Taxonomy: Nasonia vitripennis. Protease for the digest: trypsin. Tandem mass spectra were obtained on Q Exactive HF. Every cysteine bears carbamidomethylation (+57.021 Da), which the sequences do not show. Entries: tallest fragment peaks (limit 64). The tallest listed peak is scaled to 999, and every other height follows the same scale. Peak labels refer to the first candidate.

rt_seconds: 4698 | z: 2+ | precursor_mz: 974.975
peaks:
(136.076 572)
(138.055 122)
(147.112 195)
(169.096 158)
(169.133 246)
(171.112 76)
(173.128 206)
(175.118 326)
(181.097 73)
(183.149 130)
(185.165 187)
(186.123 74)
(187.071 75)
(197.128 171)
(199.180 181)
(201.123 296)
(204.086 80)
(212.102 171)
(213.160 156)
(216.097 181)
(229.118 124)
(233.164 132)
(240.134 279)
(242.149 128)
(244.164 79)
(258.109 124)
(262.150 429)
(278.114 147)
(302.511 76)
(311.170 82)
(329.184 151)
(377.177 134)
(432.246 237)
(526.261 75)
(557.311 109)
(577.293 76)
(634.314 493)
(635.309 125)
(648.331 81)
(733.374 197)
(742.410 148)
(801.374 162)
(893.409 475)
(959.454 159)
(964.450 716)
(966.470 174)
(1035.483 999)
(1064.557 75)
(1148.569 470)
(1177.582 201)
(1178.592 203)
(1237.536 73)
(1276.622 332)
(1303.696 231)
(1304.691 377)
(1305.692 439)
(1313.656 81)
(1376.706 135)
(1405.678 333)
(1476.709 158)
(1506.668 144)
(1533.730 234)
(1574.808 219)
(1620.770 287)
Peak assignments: y1 +R (175.12), y2 +S (262.15), y3 +D (377.18), y5 +SL (577.29), y6 +G (634.31), y7 +V (733.37), y8 +C (893.41), y9 +A (964.45), y10 +A (1035.48), y11 +L (1148.57), y12 +Q (1276.62), y13 +E (1405.68), y14 +A (1476.71), y15 +G (1533.73), y16 +S (1620.77), b2 +SL (201.12), b3 +Q (329.18), b8 (801.37), b3-H2O (311.17), b6-H2O (526.26), a2 (173.13), int QS (216.10), int LD (229.12), int LQ (242.15), int EQ (258.11)
Candidate peptides:
* SLQSGAEQLAACVGSLDSR: 0.99
Theoretical neutral mass: 1947.9320 Da
Intensity explained: 52%
Backbone bonds with an ion: 16 of 18
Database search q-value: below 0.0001
Order not shown by the fragments: S1-L2, S15-L16